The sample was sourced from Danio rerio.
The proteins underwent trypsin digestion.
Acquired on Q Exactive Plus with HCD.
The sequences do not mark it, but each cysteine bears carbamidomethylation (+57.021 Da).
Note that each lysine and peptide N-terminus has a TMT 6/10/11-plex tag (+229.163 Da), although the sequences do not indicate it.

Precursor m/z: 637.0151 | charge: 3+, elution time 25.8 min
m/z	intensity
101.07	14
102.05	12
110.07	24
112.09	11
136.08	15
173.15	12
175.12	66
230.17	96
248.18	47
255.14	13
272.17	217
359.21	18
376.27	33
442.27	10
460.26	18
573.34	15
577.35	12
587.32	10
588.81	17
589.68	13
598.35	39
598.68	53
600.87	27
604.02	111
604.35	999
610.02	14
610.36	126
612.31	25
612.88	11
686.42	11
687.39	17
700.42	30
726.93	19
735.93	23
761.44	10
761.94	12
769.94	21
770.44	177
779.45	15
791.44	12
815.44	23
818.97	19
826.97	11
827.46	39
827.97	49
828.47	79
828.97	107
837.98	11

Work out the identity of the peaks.
101.07 imm(Q); 102.05 imm(E); 112.09 imm(R-NH3); 175.12 y1; 230.17 intact tag; 255.14 y2-NH3; 272.17 y2; 359.21 b1; 442.27 y6-H3PO4^2; 460.26 b2; 573.34 b3; 604.35 prec-H3PO4^3; 687.39 b4; 700.42 b8^2; 726.93 b9-H2O^2; 735.93 b9^2; 770.44 b10-H3PO4^2; 815.44 b5; 818.97 b11-H3PO4^2

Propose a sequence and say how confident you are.
* ETLNQINKAS(ph)PR (99%)

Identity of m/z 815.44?
The ion at m/z 815.44 is b5, corresponding to the first 5 residues (ETLNQ), charge 1+.

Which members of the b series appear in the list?
b1, b2, b3, b4, b5, b8 and b9.